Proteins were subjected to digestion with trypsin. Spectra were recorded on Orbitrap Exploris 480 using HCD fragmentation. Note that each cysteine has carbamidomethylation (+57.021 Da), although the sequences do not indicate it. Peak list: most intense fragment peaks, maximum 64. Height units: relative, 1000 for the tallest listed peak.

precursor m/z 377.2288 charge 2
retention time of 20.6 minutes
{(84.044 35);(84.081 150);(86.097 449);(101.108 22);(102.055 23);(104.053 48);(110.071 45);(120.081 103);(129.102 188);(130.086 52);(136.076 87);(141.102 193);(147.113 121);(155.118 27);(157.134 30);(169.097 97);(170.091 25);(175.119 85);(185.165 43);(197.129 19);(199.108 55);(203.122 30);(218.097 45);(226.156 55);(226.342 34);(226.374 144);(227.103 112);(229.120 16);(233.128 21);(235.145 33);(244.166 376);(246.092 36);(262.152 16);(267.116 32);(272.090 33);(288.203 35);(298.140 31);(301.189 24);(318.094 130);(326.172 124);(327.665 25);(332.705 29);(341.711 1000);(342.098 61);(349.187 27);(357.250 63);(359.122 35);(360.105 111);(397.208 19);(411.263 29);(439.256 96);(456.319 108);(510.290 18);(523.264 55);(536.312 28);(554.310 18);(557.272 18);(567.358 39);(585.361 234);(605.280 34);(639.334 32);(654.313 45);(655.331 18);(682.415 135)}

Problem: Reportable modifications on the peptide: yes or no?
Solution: No, none.

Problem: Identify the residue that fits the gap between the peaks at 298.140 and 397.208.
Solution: It works out to 99.068, which fits valine (V) (residue mass 99.068).

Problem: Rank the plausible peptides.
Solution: APEVLPK - 99%

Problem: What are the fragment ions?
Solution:
84.044 immonium E-H2O
84.081 immonium K-NH3
86.097 immonium L/I
101.108 immonium K
102.055 immonium E
129.102 y1-H2O
130.086 y1-NH3
141.102 a2
147.113 y1
169.097 b2
199.108 internal-PE-CO
226.156 y2-H2O
227.103 internal-PE
229.120 internal-EV
244.166 y2
298.140 b3
326.172 internal-PEV
332.705 y6-H2O++
341.711 y6++
357.250 y3
397.208 b4
439.256 internal-PEVL
456.319 y4
510.290 b5
536.312 internal-PEVLP
585.361 y5
682.415 y6